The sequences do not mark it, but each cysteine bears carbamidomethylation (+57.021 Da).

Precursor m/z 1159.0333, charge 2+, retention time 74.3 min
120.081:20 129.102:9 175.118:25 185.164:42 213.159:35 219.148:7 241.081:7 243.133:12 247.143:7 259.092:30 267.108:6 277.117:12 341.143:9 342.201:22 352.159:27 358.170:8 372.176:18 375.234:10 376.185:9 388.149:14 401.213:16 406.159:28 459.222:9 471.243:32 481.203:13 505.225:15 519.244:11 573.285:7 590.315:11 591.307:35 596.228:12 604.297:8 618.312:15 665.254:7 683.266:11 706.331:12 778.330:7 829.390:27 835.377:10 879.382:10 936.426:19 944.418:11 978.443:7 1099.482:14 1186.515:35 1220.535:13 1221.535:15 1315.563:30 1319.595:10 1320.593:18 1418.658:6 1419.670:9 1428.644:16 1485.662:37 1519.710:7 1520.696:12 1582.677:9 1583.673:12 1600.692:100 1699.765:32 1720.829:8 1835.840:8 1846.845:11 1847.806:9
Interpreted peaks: 175.12 [y1+], 375.23 [y3+], 591.31 [y5+], 706.33 [y6+], 835.38 [y7+], 936.43 [y8+], 1099.48 [y9+], 1186.52 [y10+], 1315.56 [y11+], 1428.64 [y12+], 1485.66 [y13+], 1600.69 [y14+], 1699.77 [y15+], 213.16 [b2+], 342.20 [b3+], 471.24 [b4+], 618.31 [b5+], 1582.68 [y14-H2O+], 1583.67 [y14-NH3+], 185.16 [a2+], 590.32 [a5+], 219.15 [int. FV-CO], 241.08 [int. EE-H2O], 243.13 [int. IE], 247.14 [int. FV], 259.09 [int. EE], 277.12 [int. EF], 372.18 [int. IEE], 376.19 [int. EFV], 388.15 [int. EEF-H2O], 406.16 [int. EEF], 505.23 [int. EEFV], 519.24 [int. IEEF], 120.08 [imm(F)]
Match: VIEEFVN(deam)GLESYTEDSESLR
Confidence: near certain, 99%
Competing matches: none found
Mods: deamidation on N7
Chemical formula: C100H153N23O40
Precursor error: -5.4 ppm
Matched intensity: 69%
Bonds covered: 16 of 19
Source protein: Fanconi anemia group D2 protein homolog (Fancd2, Q80V62)
Position in protein: 90-109
Protein's organism: Mus musculus
Order not fixed by the main ion series: V1-I2, S16-E17, S18-L19

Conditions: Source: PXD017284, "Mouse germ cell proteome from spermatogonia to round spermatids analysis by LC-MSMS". In terms of species, the sample is from Mus musculus. Conditions of this sample: material: male germ cells; fraction: fraction 1. Protease: trypsin. Mass spectrometer: Q Exactive HF. Fragmentation method: HCD.